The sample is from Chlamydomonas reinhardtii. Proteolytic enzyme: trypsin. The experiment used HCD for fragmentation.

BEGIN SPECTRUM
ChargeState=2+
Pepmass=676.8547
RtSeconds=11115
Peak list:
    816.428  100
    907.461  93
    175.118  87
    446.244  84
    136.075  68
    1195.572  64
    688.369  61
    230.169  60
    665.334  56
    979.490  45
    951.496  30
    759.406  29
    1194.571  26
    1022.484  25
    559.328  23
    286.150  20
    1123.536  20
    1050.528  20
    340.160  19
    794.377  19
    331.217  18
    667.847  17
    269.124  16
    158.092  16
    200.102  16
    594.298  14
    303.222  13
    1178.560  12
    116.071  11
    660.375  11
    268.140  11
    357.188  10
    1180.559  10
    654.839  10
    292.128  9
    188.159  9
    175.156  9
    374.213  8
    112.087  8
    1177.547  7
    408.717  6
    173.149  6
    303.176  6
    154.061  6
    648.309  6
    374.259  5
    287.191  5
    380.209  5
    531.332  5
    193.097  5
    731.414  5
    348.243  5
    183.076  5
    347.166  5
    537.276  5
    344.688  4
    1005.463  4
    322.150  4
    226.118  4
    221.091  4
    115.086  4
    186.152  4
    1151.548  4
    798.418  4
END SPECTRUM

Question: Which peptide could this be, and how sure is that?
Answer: [+229.1629]-TDLEAGYAQR
Estimated probability: 99%

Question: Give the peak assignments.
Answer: 112.087 (imm. R-NH3), 136.075 (imm. Y), 158.092 (y1-NH3), 175.118 (y1), 193.097 (int GY-CO), 200.102 (int AQ), 221.091 (int GY), 230.169 (whole tag), 286.150 (y2-NH3), 292.128 (int AGY), 303.176 (y2), 303.222 (a1), 331.217 (b1), 357.188 (y3-NH3), 374.213 (y3), 446.244 (b2), 531.332 (a3), 537.276 (y4), 559.328 (b3), 594.298 (y5), 648.309 (y6-NH3), 660.375 (a4), 665.334 (y6), 667.847 (parent-H2O 2+), 688.369 (b4), 731.414 (a5), 759.406 (b5), 794.377 (y7), 798.418 (b6-H2O), 816.428 (b6), 907.461 (y8), 951.496 (a7), 979.490 (b7), 1005.463 (y9-NH3), 1022.484 (y9), 1050.528 (b8)

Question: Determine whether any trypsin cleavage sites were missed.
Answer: Count: 0.

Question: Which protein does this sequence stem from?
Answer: Uncharacterized protein (CHLRE_07g317850v5, A8I6L8), residues 251 to 260.